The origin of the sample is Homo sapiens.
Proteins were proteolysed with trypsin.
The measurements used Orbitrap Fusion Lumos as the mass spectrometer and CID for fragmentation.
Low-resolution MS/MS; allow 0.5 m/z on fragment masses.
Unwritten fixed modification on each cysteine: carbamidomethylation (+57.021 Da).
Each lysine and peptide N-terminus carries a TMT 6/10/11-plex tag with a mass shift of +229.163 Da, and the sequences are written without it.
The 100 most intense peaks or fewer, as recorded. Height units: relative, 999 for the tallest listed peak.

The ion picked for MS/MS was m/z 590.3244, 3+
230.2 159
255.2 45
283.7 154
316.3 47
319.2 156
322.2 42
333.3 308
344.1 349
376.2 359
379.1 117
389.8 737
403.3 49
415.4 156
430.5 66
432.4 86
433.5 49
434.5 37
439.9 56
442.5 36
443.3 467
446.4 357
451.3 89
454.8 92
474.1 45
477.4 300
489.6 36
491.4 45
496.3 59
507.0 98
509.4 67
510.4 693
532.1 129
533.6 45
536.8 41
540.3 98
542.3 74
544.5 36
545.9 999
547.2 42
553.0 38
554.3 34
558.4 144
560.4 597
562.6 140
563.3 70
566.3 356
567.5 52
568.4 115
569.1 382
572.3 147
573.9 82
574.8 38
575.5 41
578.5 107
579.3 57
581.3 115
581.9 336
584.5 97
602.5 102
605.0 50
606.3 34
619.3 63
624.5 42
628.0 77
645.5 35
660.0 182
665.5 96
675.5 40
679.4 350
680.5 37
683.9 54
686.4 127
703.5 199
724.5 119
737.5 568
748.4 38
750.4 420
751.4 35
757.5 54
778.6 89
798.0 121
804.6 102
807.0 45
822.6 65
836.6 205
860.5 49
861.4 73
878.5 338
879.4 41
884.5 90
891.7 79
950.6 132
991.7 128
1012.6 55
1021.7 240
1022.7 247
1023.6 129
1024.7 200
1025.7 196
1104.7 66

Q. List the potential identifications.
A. AAHGVLLQALDEM(+15.99)R
Reliability: 99%
Other candidates: none close

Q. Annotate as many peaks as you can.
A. 255.2 -> b3++, 283.7 -> b4++ or y4++, 322.2 -> y2, 333.3 -> b5++, 389.8 -> b6++, 439.9 -> y7++, 446.4 -> b7++, 451.3 -> y3, 491.4 -> b3-H2O, 496.3 -> y8++, 509.4 -> b3, 510.4 -> b8++, 545.9 -> b9++, 553.0 -> y9++, 566.3 -> y4, 567.5 -> y4 13C, 584.5 -> precursor-H2O+++, 602.5 -> b10++ or y10++, 660.0 -> b11++, 665.5 -> b5, 679.4 -> y5, 680.5 -> y5 13C, 724.5 -> b12++, 750.4 -> y6, 751.4 -> y6 13C, 778.6 -> b6, 798.0 -> b13++, 878.5 -> y7, 879.4 -> y7 13C, 891.7 -> b7, 991.7 -> y8 or a8, 1104.7 -> y9

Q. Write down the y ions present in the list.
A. y2, y3, y4, y5, y6, y7, y8 and y9.

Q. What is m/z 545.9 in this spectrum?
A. m/z 545.9 is labelled b9++, which refers to the first 9 residues (AAHGVLLQA), charge 2+.